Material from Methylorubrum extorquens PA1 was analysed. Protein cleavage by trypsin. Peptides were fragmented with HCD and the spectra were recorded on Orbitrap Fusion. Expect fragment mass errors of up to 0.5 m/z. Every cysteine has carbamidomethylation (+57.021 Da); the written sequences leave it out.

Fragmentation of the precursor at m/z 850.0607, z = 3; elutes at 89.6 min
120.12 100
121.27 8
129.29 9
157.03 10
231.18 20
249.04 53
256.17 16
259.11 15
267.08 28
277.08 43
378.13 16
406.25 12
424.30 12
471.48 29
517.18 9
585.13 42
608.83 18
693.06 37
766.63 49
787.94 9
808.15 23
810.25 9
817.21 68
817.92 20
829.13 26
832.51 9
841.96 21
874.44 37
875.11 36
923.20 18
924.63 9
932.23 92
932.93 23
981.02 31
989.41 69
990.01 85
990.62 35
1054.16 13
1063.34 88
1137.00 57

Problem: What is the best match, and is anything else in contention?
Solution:
  EFFFDDDTFTDNLPRAEEIAR, probability 0.99

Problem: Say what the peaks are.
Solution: 471.48 = y8++ | 585.13 = y10++ +NL | 693.06 = y12++ +TD | 766.63 = y13++ +F | 817.21 = y14++ +T | 874.44 = y15++ +D | 932.23 = y16++ +D | 989.41 = y17++ +D | 1063.34 = y18++ +F | 1137.00 = y19++ +F | 277.08 = b2 +EF | 424.30 = b3 +F | 157.03 = y1-H2O | 924.63 = y8-NH3 | 808.15 = y14-H2O++ | 1054.16 = y18-H2O++ | 259.11 = b2-H2O | 406.25 = b3-H2O | 249.04 = a2 | 120.12 = Imm-F

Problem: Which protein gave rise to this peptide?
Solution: Hopanoid biosynthesis associated radical SAM protein HpnJ (hpnJ, A0A1S1P5S0), residues 248 to 268.

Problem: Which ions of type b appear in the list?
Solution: b2 and b3.